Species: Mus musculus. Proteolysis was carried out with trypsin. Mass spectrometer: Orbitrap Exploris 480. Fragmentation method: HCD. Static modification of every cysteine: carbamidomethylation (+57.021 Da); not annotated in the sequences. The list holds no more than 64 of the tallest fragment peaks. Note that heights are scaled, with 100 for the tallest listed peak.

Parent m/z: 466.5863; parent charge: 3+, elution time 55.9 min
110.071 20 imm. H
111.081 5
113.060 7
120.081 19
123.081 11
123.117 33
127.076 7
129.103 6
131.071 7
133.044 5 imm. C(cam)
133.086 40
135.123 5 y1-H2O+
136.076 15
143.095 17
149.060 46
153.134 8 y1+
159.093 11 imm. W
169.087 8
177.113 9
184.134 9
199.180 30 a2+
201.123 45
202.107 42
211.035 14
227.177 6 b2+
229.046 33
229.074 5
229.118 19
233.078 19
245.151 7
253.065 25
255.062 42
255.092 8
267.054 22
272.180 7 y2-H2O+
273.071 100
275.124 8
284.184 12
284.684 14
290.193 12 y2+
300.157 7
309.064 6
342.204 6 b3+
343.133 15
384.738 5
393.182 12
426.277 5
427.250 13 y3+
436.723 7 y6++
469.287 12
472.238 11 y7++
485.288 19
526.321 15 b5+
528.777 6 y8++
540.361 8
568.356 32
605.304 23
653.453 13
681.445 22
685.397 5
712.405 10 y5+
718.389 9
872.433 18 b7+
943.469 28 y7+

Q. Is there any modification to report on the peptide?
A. Yes, it bears a heavy SILAC label on K11.

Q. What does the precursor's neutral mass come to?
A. Using (m/z − 1.00728) × 3, the mass is 1396.737 Da.

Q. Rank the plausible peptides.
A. ILDIACWVHHK(+6.02)
ID confidence: high